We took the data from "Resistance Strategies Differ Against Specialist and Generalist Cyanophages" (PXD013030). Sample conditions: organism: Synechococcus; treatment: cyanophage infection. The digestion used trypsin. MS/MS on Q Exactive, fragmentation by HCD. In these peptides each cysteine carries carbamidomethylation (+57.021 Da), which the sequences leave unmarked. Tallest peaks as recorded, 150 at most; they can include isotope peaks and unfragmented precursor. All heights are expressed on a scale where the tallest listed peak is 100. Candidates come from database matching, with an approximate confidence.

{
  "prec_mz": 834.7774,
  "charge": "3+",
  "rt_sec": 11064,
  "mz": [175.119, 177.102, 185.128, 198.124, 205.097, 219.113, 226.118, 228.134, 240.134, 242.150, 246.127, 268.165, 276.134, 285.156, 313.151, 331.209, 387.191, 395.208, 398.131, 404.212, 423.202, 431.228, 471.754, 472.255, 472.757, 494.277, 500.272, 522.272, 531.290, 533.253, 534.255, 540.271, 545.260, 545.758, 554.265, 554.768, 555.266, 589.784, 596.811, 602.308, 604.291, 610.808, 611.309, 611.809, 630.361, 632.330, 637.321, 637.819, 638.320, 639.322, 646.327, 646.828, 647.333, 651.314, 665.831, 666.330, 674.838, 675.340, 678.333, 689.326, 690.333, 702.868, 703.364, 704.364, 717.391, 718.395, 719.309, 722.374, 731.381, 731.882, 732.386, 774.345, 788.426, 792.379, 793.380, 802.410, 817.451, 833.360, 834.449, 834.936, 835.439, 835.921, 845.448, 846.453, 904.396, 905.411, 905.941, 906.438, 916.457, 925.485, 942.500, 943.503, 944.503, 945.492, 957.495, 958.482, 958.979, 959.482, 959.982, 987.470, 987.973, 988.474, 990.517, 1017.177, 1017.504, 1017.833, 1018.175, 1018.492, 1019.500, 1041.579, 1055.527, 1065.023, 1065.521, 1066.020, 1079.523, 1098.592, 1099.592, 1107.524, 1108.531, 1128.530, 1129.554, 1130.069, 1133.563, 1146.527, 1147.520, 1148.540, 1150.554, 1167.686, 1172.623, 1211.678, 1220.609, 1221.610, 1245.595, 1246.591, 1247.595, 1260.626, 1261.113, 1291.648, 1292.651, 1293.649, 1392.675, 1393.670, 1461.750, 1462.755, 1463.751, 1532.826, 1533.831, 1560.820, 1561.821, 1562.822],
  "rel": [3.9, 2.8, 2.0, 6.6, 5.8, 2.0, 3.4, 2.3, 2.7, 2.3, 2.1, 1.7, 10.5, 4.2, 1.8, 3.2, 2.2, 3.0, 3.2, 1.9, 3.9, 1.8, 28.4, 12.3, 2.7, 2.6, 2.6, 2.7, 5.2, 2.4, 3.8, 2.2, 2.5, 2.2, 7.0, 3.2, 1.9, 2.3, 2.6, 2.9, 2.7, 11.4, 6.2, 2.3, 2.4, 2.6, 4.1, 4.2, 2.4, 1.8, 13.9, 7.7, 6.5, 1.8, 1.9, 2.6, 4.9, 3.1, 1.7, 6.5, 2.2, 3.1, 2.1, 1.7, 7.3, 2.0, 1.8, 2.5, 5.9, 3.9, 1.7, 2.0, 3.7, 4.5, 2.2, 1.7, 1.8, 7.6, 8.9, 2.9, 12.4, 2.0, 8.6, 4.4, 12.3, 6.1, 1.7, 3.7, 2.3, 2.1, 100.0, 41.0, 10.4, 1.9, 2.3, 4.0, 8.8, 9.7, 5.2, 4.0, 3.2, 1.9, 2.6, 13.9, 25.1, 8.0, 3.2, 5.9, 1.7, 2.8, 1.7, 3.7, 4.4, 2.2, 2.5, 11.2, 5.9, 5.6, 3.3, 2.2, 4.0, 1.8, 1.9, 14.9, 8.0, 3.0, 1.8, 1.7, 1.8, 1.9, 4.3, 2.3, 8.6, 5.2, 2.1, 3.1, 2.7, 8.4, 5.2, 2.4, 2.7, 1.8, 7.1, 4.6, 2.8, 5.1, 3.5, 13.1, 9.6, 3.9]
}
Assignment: CLNGLRETYLALGVPGASVAEGVR, 99%
Elemental formula: C108H180N32O34S; Calculated mass: 2501.3060 Da; Bond coverage: 13 of 23
Identified fragments:
175.119	y(1) +R
331.209	y(3) +GV
531.290	y(5) +AE
630.361	y(6) +V
717.391	y(7) +S
788.426	y(8) +A
845.448	y(9) +G
942.500	y(10) +P
471.754	y(10)²⁺
1098.592	y(12) +GV
1211.678	y(13) +L
1107.524	b(9)
554.265	b(9)²⁺
1220.609	b(10) +L
610.808	b(10)²⁺
1291.648	b(11) +A
646.327	b(11)²⁺
702.868	b(12)²⁺ +L
1461.750	b(13) +G
731.381	b(13)²⁺
1560.820	b(14) +V
545.260	b(9)-H2O²⁺
637.321	b(11)-H2O²⁺
637.819	b(11)-NH3²⁺
722.374	b(13)-H2O²⁺
246.127	a(2)
1532.826	a(14)
185.128	int(LA)
226.118	int(PGA)
228.134	int(LN)
242.150	int(ALG)
285.156	int(LNG)
313.151	int(PGAS)
472.255	y(10)²⁺ isotope
472.757	y(10)²⁺ 2nd isotope
545.758	b(9)-H2O²⁺ isotope
554.768	b(9)²⁺ isotope
555.266	b(9)²⁺ 2nd isotope
611.309	b(10)²⁺ isotope
611.809	b(10)²⁺ 2nd isotope
638.320	b(11)-NH3²⁺ isotope
646.828	b(11)²⁺ isotope
647.333	b(11)²⁺ 2nd isotope
703.364	b(12)²⁺ isotope
718.395	y(7) isotope
731.882	b(13)²⁺ isotope
732.386	b(13)²⁺ 2nd isotope
846.453	y(9) isotope
943.503	y(10) isotope
944.503	y(10) 2nd isotope
1099.592	y(12) isotope
1108.531	b(9) isotope
1221.610	b(10) isotope
1292.651	b(11) isotope
1293.649	b(11) 2nd isotope
1462.755	b(13) isotope
1463.751	b(13) 2nd isotope
1533.831	a(14) isotope
1561.821	b(14) isotope
1562.822	b(14) 2nd isotope